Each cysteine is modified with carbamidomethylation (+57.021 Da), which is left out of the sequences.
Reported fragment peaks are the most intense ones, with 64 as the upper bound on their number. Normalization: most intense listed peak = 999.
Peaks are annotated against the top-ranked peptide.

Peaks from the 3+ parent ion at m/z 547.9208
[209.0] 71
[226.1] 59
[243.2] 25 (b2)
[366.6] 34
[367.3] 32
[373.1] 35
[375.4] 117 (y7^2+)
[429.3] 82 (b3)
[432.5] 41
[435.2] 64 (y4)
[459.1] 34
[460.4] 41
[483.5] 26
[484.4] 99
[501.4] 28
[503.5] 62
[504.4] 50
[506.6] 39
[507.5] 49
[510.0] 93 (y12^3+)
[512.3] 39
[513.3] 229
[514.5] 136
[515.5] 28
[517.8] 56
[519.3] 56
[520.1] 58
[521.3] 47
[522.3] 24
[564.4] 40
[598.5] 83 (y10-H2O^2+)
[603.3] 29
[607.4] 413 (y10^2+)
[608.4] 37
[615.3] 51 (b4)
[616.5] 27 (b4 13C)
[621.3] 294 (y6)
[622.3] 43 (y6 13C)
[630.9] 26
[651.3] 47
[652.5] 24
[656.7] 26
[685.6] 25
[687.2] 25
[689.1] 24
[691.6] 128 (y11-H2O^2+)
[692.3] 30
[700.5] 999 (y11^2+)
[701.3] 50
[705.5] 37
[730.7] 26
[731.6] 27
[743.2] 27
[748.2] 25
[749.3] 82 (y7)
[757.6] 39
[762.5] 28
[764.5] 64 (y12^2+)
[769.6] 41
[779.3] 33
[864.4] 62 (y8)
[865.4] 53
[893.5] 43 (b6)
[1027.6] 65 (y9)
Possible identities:
1. NKWWYDKGECGAK | near certain
Calculated monoisotopic mass: 1640.7406 Da; Matched intensity: 57%; Bonds covered: 8 of 12; Observed mass: 1640.741 Da

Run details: Derived from Rattus norvegicus. Sample details: material: brain membranes; extract: affinity purified protein complexes, in-gel tryptic digest. Peptides were produced with trypsin as the protease. MS instrument: LTQ Orbitrap Elite. Fragment m/z values are accurate only to about 0.5.